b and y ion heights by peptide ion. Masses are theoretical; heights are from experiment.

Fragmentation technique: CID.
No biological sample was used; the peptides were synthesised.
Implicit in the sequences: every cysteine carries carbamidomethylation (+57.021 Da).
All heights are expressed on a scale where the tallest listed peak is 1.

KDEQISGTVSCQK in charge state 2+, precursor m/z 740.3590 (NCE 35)
244.129 (0.06) b2
275.171 (0.02) y2
351.177 (0.01) b6^2
373.172 (0.09) b3
379.688 (0.01) b7^2
390.189 (0.01) y7^2
430.211 (0.01) b8^2
435.202 (0.06) y3
479.746 (0.01) b9^2
490.247 (0.01) y9^2
501.230 (0.02) b4
522.234 (0.31) y4
523.262 (0.06) b10^2
554.277 (0.01) y10^2
603.277 (0.02) b11^2
614.314 (0.24) b5
618.798 (0.01) y11^2
621.302 (0.12) y5
667.306 (0.02) b12^2
676.312 (0.03) y12^2
701.346 (0.14) b6
722.350 (0.24) y6
758.368 (0.02) b7
779.372 (0.36) y7
859.416 (0.08) b8
866.404 (1.00) y8
958.484 (0.20) b9
979.488 (0.33) y9
1045.516 (0.08) b10
1107.546 (0.17) y10
1205.547 (0.06) b11
1236.589 (0.21) y11
1333.605 (0.10) b12
1351.616 (0.30) y12

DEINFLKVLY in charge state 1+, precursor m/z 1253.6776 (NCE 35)
358.161 (0.01) b3
394.234 (0.01) y3
472.204 (0.02) b4
522.329 (0.06) y4
619.272 (0.16) b5
635.413 (0.03) y5
732.356 (0.22) b6
782.481 (0.01) y6
860.451 (0.06) b7
896.524 (0.02) y7
959.520 (1.00) b8
1009.608 (0.04) y8
1072.604 (0.78) b9
1138.651 (0.07) y9

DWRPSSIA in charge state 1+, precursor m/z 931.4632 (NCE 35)
290.171 (0.01) y3
302.114 (0.01) b2
377.203 (0.01) y4
458.215 (0.04) b3
474.256 (0.03) y5
555.267 (0.01) b4
630.357 (0.02) y6
642.299 (0.01) b5
729.331 (0.01) b6
816.436 (1.00) y7
842.416 (0.04) b7

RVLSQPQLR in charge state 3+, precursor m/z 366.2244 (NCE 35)
175.119 (0.09) y1
185.134 (0.01) b3^2
208.634 (0.01) y3^2
228.650 (0.03) b4^2
256.177 (0.06) b2
257.161 (0.71) y4^2
288.203 (0.19) y2
292.679 (0.15) b5^2
321.190 (0.02) y5^2
341.206 (0.10) b6^2
369.261 (0.17) b3
405.235 (0.03) b7^2
416.262 (0.06) y3
456.293 (0.12) b4
461.777 (0.03) b8^2
513.314 (1.00) y4
584.352 (0.30) b5
641.373 (0.01) y5
681.404 (0.01) b6
728.405 (0.01) y6
809.463 (0.01) b7

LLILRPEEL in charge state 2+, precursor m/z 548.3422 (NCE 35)
227.175 (0.42) b2
261.145 (0.02) y2
322.174 (0.01) y5^2
340.259 (0.25) b3
390.187 (0.01) y3
418.274 (0.01) b7^2
435.258 (0.31) y7^2
453.344 (0.14) b4
482.795 (0.44) b8^2
487.240 (0.43) y4
491.800 (0.07) y8^2
609.445 (0.47) b5
643.341 (0.38) y5
706.497 (0.01) b6
756.425 (0.49) y6
835.540 (0.08) b7
869.509 (1.00) y7
964.583 (0.10) b8
982.593 (0.03) y8

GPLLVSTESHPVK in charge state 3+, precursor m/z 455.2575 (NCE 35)
147.113 (0.01) y1
155.081 (0.09) b2
172.121 (0.01) y3^2
246.181 (0.01) y2
268.166 (0.15) b3
284.166 (0.03) y5^2
343.234 (0.06) y3
348.687 (0.01) y6^2
381.250 (0.18) b4
399.211 (0.08) y7^2
442.727 (0.36) y8^2
480.293 (0.11) y4
480.318 (0.11) b5
492.261 (0.74) y9^2
511.269 (0.02) b10^2
548.803 (0.64) y10^2
559.796 (0.01) b11^2
567.325 (0.05) y5
567.350 (0.05) b6
605.346 (1.00) y11^2
609.330 (0.02) b12^2
653.872 (0.01) y12^2
668.398 (0.01) b7
696.367 (0.03) y6
797.415 (0.04) y7
797.440 (0.04) b8
884.447 (0.05) y8
884.472 (0.05) b9
983.516 (0.01) y9
1021.531 (0.01) b10
1096.600 (0.01) y10
1118.584 (0.01) b11

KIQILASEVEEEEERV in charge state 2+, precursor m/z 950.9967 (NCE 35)
274.187 (0.02) y2
370.245 (0.04) b3
403.230 (0.11) y3
442.266 (0.01) b8^2
483.329 (0.09) b4
532.273 (0.10) y4
556.322 (0.01) b10^2
574.259 (0.01) y9^2
596.413 (0.19) b5
617.775 (0.01) y10^2
653.294 (0.01) y11^2
661.315 (0.19) y5
667.450 (0.23) b6
685.364 (0.02) b12^2
749.885 (0.02) b13^2
754.482 (0.09) b7
790.358 (0.29) y6
814.407 (0.01) b14^2
830.407 (0.04) y14^2
883.525 (0.28) b8
892.457 (0.54) b15^2
919.400 (0.45) y7
982.593 (0.17) b9
1018.469 (0.38) y8
1111.636 (0.16) b10
1147.511 (0.30) y9
1234.543 (0.86) y10
1240.678 (0.11) b11
1305.580 (1.00) y11
1369.721 (0.08) b12
1418.665 (0.54) y12
1498.764 (0.08) b13
1531.749 (0.22) y13
1627.806 (0.04) b14
1659.807 (0.11) y14
1772.891 (0.05) y15
1783.907 (0.01) b15

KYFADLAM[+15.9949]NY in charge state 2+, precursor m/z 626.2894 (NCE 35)
182.081 (0.03) y1
292.166 (0.07) b2
296.124 (0.38) y2
313.153 (0.01) b5^2
405.213 (0.02) b7^2
439.234 (0.22) b3
443.159 (0.45) y3
478.731 (0.19) b8^2
510.271 (0.39) b4
514.197 (0.56) y4
535.752 (0.87) b9^2
625.298 (0.01) b5
738.382 (0.94) b6
742.308 (0.24) y6
809.419 (0.73) b7
813.345 (0.25) y7
956.455 (1.00) b8
960.413 (0.13) y8
1070.498 (0.30) b9
1123.476 (0.01) y9

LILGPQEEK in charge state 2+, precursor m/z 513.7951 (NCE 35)
147.113 (0.01) y1
227.175 (0.33) b2
267.132 (0.01) y4^2
276.155 (0.02) y2
315.658 (0.01) y5^2
340.259 (0.11) b3
344.169 (0.01) y6^2
397.281 (0.04) b4
400.711 (0.50) y7^2
405.198 (0.01) y3
457.253 (0.02) y8^2
494.334 (0.01) b5
533.257 (0.01) y4
622.392 (0.01) b6
630.309 (0.11) y5
687.331 (0.43) y6
751.435 (0.02) b7
800.415 (1.00) y7
880.477 (0.02) b8
913.499 (0.01) y8

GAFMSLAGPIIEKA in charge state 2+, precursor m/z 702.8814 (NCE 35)
218.150 (0.06) y2
276.134 (0.02) b3
347.193 (0.20) y3
364.221 (0.01) y7^2
407.175 (0.01) b4
456.282 (0.03) y9^2
460.277 (0.32) y4
494.207 (0.08) b5
565.318 (0.03) y11^2
573.361 (0.07) y5
607.291 (0.41) b6
658.358 (1.00) b13^2
670.413 (0.65) y6
674.371 (0.13) y13^2
678.328 (0.58) b7
727.435 (0.83) y7
735.349 (0.14) b8
798.472 (0.52) y8
832.402 (0.02) b9
911.556 (0.30) y9
945.486 (0.43) b10
998.588 (0.01) y10
1058.570 (0.62) b11
1129.629 (0.02) y11
1187.613 (0.38) b12
1276.697 (0.01) y12
1315.708 (0.01) b13

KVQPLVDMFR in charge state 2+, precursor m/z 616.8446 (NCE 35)
175.119 (0.01) y1
228.171 (0.05) b2
322.187 (0.04) y2
333.221 (0.01) b6^2
334.165 (0.01) y5^2
356.229 (0.09) b3
390.707 (0.01) y6^2
390.734 (0.01) b7^2
439.234 (0.06) y7^2
453.228 (0.26) y3
453.282 (0.26) b4
456.255 (0.01) b8^2
503.263 (0.03) y8^2
566.366 (0.02) b5
568.255 (0.17) y4
665.434 (0.03) b6
667.323 (0.07) y5
780.407 (0.24) y6
780.461 (0.24) b7
877.460 (1.00) y7
911.502 (0.01) b8
1005.519 (0.27) y8
1058.570 (0.02) b9
1104.587 (0.20) y9

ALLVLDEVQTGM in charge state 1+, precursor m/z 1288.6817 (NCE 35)
397.281 (0.02) b4
436.186 (0.01) y4
510.365 (0.05) b5
535.254 (0.01) y5
625.392 (0.07) b6
664.297 (0.01) y6
754.435 (0.30) b7
779.324 (0.04) y7
853.503 (0.79) b8
892.408 (0.08) y8
981.562 (0.34) b9
991.477 (0.06) y9
1082.609 (1.00) b10
1104.561 (0.07) y10
1139.631 (0.40) b11
1217.645 (0.01) y11